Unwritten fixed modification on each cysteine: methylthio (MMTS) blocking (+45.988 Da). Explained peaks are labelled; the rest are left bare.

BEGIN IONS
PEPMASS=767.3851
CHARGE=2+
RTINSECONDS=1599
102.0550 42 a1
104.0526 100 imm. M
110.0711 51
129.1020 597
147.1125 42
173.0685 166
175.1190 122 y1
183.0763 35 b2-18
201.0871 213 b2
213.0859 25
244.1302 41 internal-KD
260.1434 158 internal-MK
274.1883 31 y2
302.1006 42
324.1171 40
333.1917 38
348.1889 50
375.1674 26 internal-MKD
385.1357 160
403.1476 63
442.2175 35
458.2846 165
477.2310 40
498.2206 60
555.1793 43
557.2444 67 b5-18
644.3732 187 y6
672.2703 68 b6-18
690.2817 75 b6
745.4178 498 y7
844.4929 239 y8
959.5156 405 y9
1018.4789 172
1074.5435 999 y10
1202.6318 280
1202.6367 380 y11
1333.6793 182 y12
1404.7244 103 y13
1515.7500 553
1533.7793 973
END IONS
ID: EAMKDDVTGEALVR
P(correct): 0.99
Modifications: none; Calculated monoisotopic mass: 1532.7505 Da; Cleavages seen: 10 of 13; From protein: Adenylate kinase 2, mitochondrial (AK2, A0AAD8CUP3)

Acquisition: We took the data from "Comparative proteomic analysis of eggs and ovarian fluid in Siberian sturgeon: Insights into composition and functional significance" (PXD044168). Sample species: Acipenser baerii. The peptides come from proteins digested with trypsin. Tandem mass spectra were obtained on Orbitrap Exploris 480.